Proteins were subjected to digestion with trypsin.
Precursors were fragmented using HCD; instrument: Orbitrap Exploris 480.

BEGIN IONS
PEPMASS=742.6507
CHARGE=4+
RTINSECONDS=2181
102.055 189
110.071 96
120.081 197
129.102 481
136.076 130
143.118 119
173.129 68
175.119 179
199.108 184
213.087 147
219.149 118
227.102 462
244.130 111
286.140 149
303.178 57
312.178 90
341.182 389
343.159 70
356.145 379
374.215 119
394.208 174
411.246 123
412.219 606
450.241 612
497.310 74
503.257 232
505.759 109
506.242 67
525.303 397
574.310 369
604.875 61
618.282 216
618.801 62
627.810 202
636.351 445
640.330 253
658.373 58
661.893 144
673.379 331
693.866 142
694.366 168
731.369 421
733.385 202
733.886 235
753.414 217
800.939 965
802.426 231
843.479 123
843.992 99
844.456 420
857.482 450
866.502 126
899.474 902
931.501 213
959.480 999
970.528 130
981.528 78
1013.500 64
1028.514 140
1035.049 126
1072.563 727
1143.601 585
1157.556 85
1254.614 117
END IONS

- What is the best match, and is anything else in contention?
  GIDVKDVRLVINYDLPEEPEVYVHR
Confidence: 90%
Lower-ranked matches: nothing close

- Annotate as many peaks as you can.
  b14²⁺ (800.939), y7 (899.474), y7²⁺ (450.241), b15²⁺ (857.482), int(PEE) (356.145), y4 (574.310), y5 (673.379), y6 (802.426), y10²⁺ (627.810), immonium E (102.055), y1 (175.119), b3 (286.140), b12²⁺ (661.893), y8 (1028.514), immonium Y (136.076), b17²⁺ (970.528), b18²⁺ (1035.049), y3 (411.246), a2 (143.118), y10 (1254.614), y8-H2O²⁺ (505.759), immonium H (110.071), y2 (312.178), y9 (1157.556), y10-H2O²⁺ (618.801), b11²⁺ (604.875)

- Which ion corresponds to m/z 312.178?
  You are looking at y2 at m/z 312.178, which corresponds to the last 2 residues (HR), charge 1+.